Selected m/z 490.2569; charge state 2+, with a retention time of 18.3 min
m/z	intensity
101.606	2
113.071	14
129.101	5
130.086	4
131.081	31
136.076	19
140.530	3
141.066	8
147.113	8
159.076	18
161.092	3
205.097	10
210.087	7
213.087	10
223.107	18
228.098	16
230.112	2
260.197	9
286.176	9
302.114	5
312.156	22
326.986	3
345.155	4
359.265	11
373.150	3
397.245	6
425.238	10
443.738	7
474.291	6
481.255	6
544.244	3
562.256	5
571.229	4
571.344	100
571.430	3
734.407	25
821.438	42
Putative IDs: {"GTSYPDVLK": 0.99}
Modified residues: none | Elemental formula: C44H70N10O15 | Monoisotopic mass: 978.5022 Da | Error: -3.0 ppm | Share of listed intensity explained: 78% | Cleavages seen: 7 of 8 | Protein: Serine protease 1 (PRSS1, P00760) | Protein's organism: Bos taurus | Neutral mass: 978.499 Da | Cleavage: one end was not made by the enzyme | Residues the ladder does not order: G1-T2
Fragment matches: 571.344 y5, 821.438 y7, 131.081 a2, 734.407 y6, 312.156 int(PDV), 136.076 immonium Y, 159.076 b2, 228.098 b3-H2O, 359.265 y3, 425.238 int(PDVL), 213.087 int(PD), 286.176 y5^2+, 260.197 y2, 141.066 b2-H2O, 147.113 y1, 481.255 precursor-H2O^2+, 474.291 y4, 129.101 y1-H2O, 130.086 y1-NH3

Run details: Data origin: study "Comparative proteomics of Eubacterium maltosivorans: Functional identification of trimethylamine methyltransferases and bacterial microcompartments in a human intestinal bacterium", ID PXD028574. The sample originates from Eubacterium maltosivorans. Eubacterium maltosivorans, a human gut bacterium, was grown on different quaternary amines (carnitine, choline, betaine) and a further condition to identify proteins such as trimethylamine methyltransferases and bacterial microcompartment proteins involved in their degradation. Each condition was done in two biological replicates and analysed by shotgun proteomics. Cell pellets were sonicated, reduced (DTT), denatured (urea), alkylated (acrylamide), cleaned up by PAC on speedbeads, trypsin-digested overnight; peptides analysed by nanoLC-MS/MS on an Orbitrap Exploris 480. The sample: material: cells; medium: basal medium with 2.5 g/L peptone and 2.5 g/L yeast extract; treatment: choline; dose: 20 mM; time: late exponential phase. Cleavage enzyme: trypsin. MS instrument: Orbitrap Exploris 480 | fragmentation: HCD.